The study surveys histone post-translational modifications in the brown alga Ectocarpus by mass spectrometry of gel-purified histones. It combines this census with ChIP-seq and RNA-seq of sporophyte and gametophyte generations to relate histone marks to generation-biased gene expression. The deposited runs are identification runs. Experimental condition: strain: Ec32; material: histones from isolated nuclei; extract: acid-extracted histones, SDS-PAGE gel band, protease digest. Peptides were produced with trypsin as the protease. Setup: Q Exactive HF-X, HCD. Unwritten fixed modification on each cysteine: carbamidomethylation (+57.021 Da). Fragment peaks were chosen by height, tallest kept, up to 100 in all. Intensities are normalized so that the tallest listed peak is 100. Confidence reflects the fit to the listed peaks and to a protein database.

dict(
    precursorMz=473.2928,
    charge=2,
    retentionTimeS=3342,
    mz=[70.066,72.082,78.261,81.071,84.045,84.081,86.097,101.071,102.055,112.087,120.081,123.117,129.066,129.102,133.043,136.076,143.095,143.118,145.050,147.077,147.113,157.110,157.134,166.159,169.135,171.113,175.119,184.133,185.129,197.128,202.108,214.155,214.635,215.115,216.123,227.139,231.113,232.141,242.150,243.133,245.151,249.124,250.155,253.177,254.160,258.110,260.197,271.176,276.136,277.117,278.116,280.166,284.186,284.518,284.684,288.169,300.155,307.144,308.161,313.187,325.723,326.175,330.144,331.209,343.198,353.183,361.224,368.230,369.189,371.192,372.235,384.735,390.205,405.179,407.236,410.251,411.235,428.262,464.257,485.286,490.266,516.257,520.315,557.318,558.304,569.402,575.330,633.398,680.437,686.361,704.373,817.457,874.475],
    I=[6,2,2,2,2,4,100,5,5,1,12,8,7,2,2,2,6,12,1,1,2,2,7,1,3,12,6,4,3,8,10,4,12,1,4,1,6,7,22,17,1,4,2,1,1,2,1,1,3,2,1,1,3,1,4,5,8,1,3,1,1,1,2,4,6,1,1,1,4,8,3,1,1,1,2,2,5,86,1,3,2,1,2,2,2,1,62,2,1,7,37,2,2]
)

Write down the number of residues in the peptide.
Number of residues: 8.

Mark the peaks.
Imm-Q-NH3 (84.045), Imm-K-NH3 (84.081), Imm-L/I (86.097), Imm-Q (101.071), y1-H2O (129.102), y1 (147.113), a2 (157.134), b2 (185.129), y2 (260.197), b3 (313.187), y3-NH3 (390.205), y3 (407.236), y4 (520.315), y5-CH4SO (569.402), y5 (633.398)

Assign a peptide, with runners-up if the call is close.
{"LAQLLM(ox)IK": "98%"}

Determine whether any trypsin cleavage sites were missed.
None were missed.

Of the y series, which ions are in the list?
y1, y2, y3, y4 and y5.

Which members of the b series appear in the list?
b2 and b3.